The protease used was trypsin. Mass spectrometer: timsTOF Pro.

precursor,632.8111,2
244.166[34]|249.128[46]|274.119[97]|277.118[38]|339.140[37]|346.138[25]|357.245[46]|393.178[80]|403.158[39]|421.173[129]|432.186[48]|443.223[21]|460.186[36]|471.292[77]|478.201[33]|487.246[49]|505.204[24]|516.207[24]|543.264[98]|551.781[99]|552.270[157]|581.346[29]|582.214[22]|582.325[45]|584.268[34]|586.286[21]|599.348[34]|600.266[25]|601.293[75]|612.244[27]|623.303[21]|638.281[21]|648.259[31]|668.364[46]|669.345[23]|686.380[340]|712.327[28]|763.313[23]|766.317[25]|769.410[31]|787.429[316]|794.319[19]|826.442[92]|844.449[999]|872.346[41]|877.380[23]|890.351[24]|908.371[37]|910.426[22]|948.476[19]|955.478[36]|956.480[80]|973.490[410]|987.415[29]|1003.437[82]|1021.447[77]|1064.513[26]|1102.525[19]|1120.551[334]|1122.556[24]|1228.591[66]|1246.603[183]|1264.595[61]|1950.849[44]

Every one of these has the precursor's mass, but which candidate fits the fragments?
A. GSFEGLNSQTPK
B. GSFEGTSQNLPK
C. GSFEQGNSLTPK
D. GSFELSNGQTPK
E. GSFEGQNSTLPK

B - GSFEGTSQNLPK. Totals of matched b and y ions: 9 for A, 15 for B, 7 for C, 7 for D and 11 for E.

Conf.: 99%
Peak assignments: 244.166: y2 | 357.245: y3 | 471.292: y4 | 599.348: y5 | 686.380: y6 | 787.429: y7 | 844.449: y8 | 973.490: y9 | 487.246: y9^2 | 1120.551: y10 | 421.173: b4 | 478.201: b5 | 794.319: b8 | 908.371: b9 | 1021.447: b10 | 582.325: y5-NH3 | 668.364: y6-H2O | 669.345: y6-NH3 | 769.410: y7-H2O | 826.442: y8-H2O | 955.478: y9-H2O | 956.480: y9-NH3 | 551.781: y10-H2O^2 | 552.270: y10-NH3^2 | 274.119: b3-H2O | 403.158: b4-H2O | 460.186: b5-H2O | 648.259: b7-H2O | 890.351: b9-H2O | 1003.437: b10-H2O | 393.178: a4 | 277.118: int. FE | 443.223: int. SQNL